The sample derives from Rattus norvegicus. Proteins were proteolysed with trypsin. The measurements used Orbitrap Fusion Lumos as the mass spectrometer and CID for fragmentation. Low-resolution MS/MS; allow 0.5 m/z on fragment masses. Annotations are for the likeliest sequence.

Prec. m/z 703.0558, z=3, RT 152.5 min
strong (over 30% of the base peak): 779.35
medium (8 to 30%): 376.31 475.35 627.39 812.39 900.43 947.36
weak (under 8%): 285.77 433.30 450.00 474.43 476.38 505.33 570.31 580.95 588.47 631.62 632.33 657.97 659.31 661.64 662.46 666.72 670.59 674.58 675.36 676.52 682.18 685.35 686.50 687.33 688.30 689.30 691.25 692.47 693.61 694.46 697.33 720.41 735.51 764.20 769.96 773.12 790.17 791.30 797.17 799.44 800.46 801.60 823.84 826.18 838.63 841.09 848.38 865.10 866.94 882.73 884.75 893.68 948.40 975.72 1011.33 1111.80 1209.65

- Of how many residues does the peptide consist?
  A total of 16 residues.

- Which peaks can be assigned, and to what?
  376.31 [y1], 433.30 [y2], 570.31 [y3], 580.95 [y9++], 627.39 [y4], 694.46 [y12++], 720.41 [b4], 799.44 [y6], 800.46 [y6 M+1], 848.38 [b6], 947.36 [b7], 948.40 [b7 M+1], 1209.65 [b9]

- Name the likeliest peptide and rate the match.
  [TMT6plex]-VVYEAGVFDVTAGHGK[TMT6plex]
Certainty: 0.99

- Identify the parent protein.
  Dihydropyrimidinase (Dpys, Q63150), residues 446 to 461.

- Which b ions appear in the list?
  b4, b6, b7 and b9.